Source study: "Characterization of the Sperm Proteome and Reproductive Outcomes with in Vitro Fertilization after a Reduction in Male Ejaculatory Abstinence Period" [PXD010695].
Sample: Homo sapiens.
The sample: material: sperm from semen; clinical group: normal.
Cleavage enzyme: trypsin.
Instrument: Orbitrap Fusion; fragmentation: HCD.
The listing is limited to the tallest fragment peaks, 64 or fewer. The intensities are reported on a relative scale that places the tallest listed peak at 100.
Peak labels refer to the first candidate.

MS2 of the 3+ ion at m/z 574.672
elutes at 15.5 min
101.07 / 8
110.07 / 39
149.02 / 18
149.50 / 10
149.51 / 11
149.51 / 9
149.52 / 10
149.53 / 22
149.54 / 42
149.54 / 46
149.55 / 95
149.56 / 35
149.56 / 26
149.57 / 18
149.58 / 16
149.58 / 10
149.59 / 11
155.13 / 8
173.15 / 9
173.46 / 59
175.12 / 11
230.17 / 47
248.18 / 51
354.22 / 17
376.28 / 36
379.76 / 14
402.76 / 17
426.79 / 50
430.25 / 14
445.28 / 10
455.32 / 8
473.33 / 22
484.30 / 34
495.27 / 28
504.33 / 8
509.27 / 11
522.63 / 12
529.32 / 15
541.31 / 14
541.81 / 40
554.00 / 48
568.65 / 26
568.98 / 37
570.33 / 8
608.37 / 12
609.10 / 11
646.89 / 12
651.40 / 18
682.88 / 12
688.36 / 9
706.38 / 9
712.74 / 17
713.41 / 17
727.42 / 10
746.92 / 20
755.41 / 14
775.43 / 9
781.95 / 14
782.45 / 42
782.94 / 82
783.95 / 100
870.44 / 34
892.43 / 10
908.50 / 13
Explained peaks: 376.28 = y1 +K[TMT6plex]; 473.33 = y2 +P; 484.30 = y4++ +D[Cation:Na]K[TMT6plex]; 646.89 = y7++ +VPE; 430.25 = b2 +[TMT6plex]-AE; 529.32 = b3 +V; 755.41 = b5 +PE; 892.43 = b6 +D[Cation:Na]; 455.32 = y2-H2O; 727.42 = a5; 230.17 = whole tag
Proposed sequence: [TMT6plex]-AEVPEDK[TMT6plex]PK[TMT6plex] plus a sodium ion in place of a proton (+21.982 Da), site not determined
Confidence: tentative, 40%
Observed mass: 1720.994 Da